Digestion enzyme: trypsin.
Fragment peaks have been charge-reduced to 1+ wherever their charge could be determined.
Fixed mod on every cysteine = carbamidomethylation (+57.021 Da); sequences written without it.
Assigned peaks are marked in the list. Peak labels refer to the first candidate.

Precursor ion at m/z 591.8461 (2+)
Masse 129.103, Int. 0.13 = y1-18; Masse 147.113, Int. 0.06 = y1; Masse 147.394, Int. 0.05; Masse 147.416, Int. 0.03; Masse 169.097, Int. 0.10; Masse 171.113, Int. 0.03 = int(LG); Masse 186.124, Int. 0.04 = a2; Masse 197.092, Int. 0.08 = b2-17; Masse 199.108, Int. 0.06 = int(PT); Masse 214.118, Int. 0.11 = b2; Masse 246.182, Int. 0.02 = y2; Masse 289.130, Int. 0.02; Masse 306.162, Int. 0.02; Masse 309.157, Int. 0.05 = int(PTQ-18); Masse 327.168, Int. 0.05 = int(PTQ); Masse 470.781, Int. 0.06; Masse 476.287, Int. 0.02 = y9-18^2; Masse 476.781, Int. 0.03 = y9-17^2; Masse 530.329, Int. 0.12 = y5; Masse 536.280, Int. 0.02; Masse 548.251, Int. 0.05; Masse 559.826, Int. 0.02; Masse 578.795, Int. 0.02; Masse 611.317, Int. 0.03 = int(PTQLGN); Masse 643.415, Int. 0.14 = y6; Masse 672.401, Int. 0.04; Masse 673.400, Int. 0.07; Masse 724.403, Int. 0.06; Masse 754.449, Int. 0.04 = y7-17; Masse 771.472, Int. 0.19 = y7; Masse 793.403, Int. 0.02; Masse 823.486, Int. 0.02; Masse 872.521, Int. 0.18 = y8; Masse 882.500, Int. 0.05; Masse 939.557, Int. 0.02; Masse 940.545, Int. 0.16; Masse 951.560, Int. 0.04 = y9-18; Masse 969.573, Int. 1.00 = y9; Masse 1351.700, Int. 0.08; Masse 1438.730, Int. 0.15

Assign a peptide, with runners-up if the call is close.
#1 VNPTQLGNIVK, 99%

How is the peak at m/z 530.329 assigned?
m/z 530.329 is assigned as y5, that is, the last 5 residues (GNIVK), charge 1+.

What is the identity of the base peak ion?
The ion observed at m/z 969.573 is y9. It represents the last 9 residues (PTQLGNIVK), charge 1+.

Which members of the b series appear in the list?
b2.